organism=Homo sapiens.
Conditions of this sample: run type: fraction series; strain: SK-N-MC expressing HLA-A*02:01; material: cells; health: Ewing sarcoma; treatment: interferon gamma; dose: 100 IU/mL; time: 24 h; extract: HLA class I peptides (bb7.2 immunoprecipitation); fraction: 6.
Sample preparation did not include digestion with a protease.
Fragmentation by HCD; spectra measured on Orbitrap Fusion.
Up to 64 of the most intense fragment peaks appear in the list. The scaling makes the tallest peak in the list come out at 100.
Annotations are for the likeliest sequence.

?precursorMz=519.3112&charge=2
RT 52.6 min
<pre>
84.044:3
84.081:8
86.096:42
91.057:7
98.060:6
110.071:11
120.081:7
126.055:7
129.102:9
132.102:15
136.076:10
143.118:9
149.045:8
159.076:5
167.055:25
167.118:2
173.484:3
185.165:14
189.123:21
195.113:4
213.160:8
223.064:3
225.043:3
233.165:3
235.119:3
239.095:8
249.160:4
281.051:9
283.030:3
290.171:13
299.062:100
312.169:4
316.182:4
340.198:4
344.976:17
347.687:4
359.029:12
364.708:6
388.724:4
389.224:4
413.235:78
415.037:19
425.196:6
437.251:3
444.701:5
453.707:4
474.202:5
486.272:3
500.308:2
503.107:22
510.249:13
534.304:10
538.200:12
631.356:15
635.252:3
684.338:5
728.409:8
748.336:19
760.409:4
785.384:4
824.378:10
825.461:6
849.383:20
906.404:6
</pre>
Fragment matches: imm(L/I) = 86.096, imm(H) = 110.071, y1 = 132.102, a2 = 185.165, b2 = 213.160, y6^2 = 316.182, y3 = 340.198, y7^2 = 364.708, y8^2 = 413.235, y4 = 437.251, internal-PPPPP = 486.272, y5 = 534.304, y6 = 631.356, y7 = 728.409, y8 = 825.461
Candidate peptides:
* VLPPPPPHAL - 99%
PTMs: none; Formula: C51H80N12O11; Intensity explained: 32%; Backbone bonds with an ion: 7 of 9; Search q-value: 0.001; Protein: Probable E3 ubiquitin-protein ligase IRF2BPL (IRF2BPL, Q9H1B7); Species: Homo sapiens; Measured neutral mass: 1036.608 Da; Order not shown by the fragments: V1-L2, H8-A9